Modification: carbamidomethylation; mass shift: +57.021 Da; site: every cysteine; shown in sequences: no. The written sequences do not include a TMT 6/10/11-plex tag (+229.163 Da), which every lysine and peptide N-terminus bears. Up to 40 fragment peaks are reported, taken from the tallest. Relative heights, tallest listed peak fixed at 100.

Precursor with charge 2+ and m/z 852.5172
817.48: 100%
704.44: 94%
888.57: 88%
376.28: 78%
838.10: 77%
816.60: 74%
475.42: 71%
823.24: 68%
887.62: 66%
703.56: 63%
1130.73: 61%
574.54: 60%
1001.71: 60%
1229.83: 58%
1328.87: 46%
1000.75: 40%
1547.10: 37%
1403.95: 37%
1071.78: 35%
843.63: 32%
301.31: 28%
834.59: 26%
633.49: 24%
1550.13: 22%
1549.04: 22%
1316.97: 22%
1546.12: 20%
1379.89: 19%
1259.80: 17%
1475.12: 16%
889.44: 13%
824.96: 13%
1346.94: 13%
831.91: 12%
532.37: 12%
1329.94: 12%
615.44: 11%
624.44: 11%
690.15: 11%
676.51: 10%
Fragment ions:
ion	m/z
y1 +K	376.28
y2 +V	475.42
y3 +V	574.54
y4 +E	703.56
y5 +I	816.60
y6 +A	887.62
y7 +L	1000.75
y8 +A	1071.78
y10 +ST	1259.80
y11 +G	1316.97
y12 +S	1403.95
b1 +A	301.31
b4 +SGS	532.37
b5 +T	633.49
b6 +A	704.44
b7 +L	817.48
b8 +A	888.57
b9 +I	1001.71
b10 +E	1130.73
b11 +V	1229.83
b12 +V	1328.87
b5-H2O	615.44
a6	676.51
precursor-H2O²⁺	843.63
b8 iso1	889.44
b12 iso1	1329.94
Possible sequences:
  ASGSTALAIEVVK | 99%
PTMs: only the fixed ones
Molecular formula: C70[13C]8H136N16[15N]2O23
Error: -2.1 ppm
Explained intensity: 77%
Backbone bonds with an ion: 12 of 12
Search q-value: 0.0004
Source protein: Small ribosomal subunit protein mS39 (Ptcd3, Q14C51)
Protein's organism: Mus musculus

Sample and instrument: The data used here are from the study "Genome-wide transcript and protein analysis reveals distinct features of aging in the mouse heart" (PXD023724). The sample was obtained from Mus musculus. Conditions of this sample: strain: Diversity Outbred; material: heart; mixed in run: 10 mice of ages 6, 12 and 18 months, both sexes. Enzymatic digestion was performed using trypsin. Tandem mass spectra were obtained on Orbitrap Fusion by means of CID fragmentation. Fragment m/z values are accurate only to about 0.5.